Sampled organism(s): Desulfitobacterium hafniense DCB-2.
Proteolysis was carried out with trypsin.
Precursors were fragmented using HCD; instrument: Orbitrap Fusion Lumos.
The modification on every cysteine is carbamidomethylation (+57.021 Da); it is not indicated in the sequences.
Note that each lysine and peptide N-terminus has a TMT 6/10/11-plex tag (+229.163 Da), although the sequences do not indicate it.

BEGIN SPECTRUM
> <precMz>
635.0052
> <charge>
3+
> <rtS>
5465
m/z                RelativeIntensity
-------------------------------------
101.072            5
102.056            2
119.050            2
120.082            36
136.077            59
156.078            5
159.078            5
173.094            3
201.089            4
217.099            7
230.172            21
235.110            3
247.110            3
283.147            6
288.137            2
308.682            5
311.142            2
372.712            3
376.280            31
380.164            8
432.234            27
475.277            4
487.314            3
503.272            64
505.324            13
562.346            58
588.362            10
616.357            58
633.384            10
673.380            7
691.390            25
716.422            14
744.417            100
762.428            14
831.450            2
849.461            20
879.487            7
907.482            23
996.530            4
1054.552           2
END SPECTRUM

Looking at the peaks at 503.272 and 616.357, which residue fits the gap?
Delta = 113.085; match: leucine or isoleucine (L/I) (residue mass 113.084).

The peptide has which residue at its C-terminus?
Lysine, written K.

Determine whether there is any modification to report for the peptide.
No, nothing to report.

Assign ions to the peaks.
376.280 is y1; 505.324 is y2; 562.346 is y3; 691.390 is y4; 762.428 is y5; 849.461 is y6; 996.530 is y7; 432.234 is b2; 503.272 is b3; 616.357 is b4; 744.417 is b5; 907.482 is b6; 1054.552 is b7; 487.314 is y2-18; 673.380 is y4-18; 372.712 is y5-18(2+); 831.450 is y6-18; 475.277 is a3; 588.362 is a4; 716.422 is a5; 879.487 is a6; 159.078 is SA internal; 173.094 is AE-28 internal; 201.089 is AE internal; 217.099 is FS-18 internal; 235.110 is FS internal; 283.147 is YF-28 internal; 311.142 is YF internal; 101.072 is Q immonium; 102.056 is E immonium; 120.082 is F immonium; 136.077 is Y immonium; 230.172 is whole tag

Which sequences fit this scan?
1) SDALQYFSAEGEK, 0.99

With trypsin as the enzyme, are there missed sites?
Zero.

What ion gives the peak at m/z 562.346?
What appears at m/z 562.346 is y3, namely the last 3 residues (GEK), charge 1+.